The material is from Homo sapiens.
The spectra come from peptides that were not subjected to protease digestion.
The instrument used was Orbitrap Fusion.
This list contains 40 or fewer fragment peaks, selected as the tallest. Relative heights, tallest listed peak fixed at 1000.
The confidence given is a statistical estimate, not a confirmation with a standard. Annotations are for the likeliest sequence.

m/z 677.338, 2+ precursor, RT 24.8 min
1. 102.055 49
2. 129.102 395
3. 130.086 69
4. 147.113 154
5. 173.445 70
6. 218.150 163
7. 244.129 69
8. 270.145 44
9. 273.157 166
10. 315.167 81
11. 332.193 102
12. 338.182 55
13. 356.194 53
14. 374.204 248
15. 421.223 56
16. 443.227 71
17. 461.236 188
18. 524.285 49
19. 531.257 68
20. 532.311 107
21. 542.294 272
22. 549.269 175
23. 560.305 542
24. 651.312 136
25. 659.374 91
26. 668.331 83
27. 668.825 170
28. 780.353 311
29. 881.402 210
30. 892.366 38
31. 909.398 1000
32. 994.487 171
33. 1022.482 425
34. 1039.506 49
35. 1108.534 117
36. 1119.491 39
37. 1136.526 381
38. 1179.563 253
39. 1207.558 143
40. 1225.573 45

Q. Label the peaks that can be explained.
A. 147.113 y_1 +K; 218.150 y_2 +A; 332.193 y_3 +N; 421.223 b_3 +RTY; 651.312 b_5 +TE; 780.353 b_6 +E; 909.398 b_7 +E; 1022.482 b_8 +L; 1136.526 b_9 +N; 1207.558 b_10 +A; 129.102 y_1-H2O; 130.086 y_1-NH3; 315.167 y_3-NH3; 1179.563 y_10-H2O; 892.366 b_7-NH3; 1119.491 b_9-NH3; 881.402 a_7; 994.487 a_8; 1108.534 a_9; 668.331 p-H2O++; 668.825 p-NH3++; 102.055 imm. E

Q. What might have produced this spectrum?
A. RTYTEEELNAK
Certainty: very high, 99%